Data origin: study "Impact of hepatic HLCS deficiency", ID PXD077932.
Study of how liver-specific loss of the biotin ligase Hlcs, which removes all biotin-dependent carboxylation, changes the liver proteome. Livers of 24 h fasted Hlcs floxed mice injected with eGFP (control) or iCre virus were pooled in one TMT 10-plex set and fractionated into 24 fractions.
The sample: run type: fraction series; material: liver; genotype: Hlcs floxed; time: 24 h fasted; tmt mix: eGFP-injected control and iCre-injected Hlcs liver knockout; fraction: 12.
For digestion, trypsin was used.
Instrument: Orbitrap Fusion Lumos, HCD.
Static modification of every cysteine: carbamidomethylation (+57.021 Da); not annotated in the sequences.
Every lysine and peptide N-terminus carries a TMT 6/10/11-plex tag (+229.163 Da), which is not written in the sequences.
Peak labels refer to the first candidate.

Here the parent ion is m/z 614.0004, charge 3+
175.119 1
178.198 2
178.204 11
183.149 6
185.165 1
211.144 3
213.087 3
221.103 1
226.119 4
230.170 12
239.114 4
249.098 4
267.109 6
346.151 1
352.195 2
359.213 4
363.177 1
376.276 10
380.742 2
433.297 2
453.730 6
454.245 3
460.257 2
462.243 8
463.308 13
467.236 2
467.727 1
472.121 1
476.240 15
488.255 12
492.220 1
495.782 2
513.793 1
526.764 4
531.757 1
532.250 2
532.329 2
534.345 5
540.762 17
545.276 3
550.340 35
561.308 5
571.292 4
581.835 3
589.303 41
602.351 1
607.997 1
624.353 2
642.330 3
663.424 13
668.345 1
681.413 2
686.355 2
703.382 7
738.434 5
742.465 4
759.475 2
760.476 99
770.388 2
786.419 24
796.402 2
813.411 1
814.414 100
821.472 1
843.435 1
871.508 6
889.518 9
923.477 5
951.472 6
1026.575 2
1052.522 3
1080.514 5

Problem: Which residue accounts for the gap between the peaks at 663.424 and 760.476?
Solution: A residue mass of 97.053, that of proline (P), matches the observed gap of 97.052.

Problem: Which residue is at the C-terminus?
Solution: Lysine (K).

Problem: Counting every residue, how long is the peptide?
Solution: Its length is 12 residues.

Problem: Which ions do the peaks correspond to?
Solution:
int. PL-CO 183.149
int. PL 211.144
int. PQ 226.119
whole tag 230.170
int. HE-CO 239.114
int. HE-H2O 249.098
int. HE 267.109
b1 359.213
int. PQH 363.177
y1 376.276
y5²⁺ 380.742
a2 460.257
y2 463.308
b6-H2O²⁺ 467.236
b6-NH3²⁺ 467.727
b6²⁺ 476.240
b2 488.255
int. PQHE 492.220
y7²⁺ 513.793
b7-H2O²⁺ 531.757
b7-NH3²⁺ 532.250
y3-H2O 532.329
b7²⁺ 540.762
y3 550.340
a3 561.308
b3-H2O 571.292
b3 589.303
precursor-H2O³⁺ 607.997
y4 663.424
b4-H2O 668.345
b4 686.355
y5-H2O 742.465
y5 760.476
a5 786.419
b5-H2O 796.402
b5 814.414
y6-H2O 871.508
y6 889.518
a6 923.477
b6 951.472
y7 1026.575
a7 1052.522
b7 1080.514

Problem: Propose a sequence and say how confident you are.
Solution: EETPQHEPLSSK (high)

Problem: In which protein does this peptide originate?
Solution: tRNA-splicing endonuclease subunit Sen2 (Tsen2, Q6P7W5), residues 145 to 156.

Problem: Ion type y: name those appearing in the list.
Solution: y1, y2, y3, y4, y5, y6 and y7.

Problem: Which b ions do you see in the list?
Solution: b1, b2, b3, b4, b5, b6 and b7.